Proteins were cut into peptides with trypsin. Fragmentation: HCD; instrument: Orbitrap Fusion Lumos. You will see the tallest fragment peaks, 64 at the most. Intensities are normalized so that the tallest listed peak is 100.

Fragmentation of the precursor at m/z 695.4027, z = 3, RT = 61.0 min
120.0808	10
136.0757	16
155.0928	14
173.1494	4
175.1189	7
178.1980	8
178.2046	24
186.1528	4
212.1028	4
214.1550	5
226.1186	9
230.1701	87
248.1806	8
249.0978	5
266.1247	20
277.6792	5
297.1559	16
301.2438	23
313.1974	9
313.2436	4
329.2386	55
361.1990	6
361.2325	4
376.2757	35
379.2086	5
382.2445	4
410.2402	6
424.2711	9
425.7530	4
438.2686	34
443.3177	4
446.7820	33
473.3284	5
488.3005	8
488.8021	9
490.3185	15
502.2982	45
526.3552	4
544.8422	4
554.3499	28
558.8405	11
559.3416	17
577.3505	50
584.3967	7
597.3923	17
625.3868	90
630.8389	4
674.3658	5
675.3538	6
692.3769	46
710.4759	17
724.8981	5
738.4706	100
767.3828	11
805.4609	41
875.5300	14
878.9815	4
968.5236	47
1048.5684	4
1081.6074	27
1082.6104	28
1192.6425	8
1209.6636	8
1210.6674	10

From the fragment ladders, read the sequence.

From precursor m/z 695.4027 and charge 3+, the neutral mass comes to 2083.186 Da.

y-ion series, C-terminus onward, starting at 19.018 (water plus a proton):
y1 376.2757: +357.2579 = K(+229.16)
y2 490.3185: +114.0428 = N
y3 577.3505: +87.0320 = S
y4 692.3769: +115.0264 = D
y5 805.4609: +113.0840 = L/I
y6 968.5236: +163.0627 = Y
y7 1081.6074: +113.0838 = L/I
y8 1209.6636: +128.0562 = Q
MH+ - last y ion: 874.53 = a stretch of undetermined residues

b ladder (N-terminus first), start = proton (1.007):
b1 329.2386: +328.2313 = V with the terminal +229.16
b3 554.3499: +225.1113 = possibly P + Q
b4 625.3868: +71.0369 = A
b5 738.4706: +113.0838 = L/I
b6 875.5300: +137.0594 = H

Reading, N- to C-terminus: (+229.16)-V<225.1113>ALHQLYLDSNK(+229.16) (unresolved stretches are given as masses). Mass does not tell L from I, so L stands for either.

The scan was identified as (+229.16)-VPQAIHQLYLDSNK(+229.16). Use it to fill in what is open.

225.1113 Da is PQ, whose residues add up to 225.111.
Calculated mass 2083.183 Da; observed 2083.186 Da.

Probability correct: 99%
Assigned peaks: immonium Y 136.0757, int(PQ) 226.1186, whole tag 230.1701, int(HQ) 266.1247, int(PQA) 297.1559, a1 301.2438, b1 329.2386, y1 376.2757, int(IHQ) 379.2086, int(PQAI) 410.2402, b6++ 438.2686, y2 490.3185, b7++ 502.2982, a3 526.3552, b3 554.3499, b8++ 558.8405, y3-H2O 559.3416, y3 577.3505, a4 597.3923, b4 625.3868, y4-H2O 674.3658, y4-NH3 675.3538, y4 692.3769, a5 710.4759, b5 738.4706, y5 805.4609, b6 875.5300, y6 968.5236, y7 1081.6074, y7 isotope 1082.6104, y8-NH3 1192.6425, y8 1209.6636, y8 isotope 1210.6674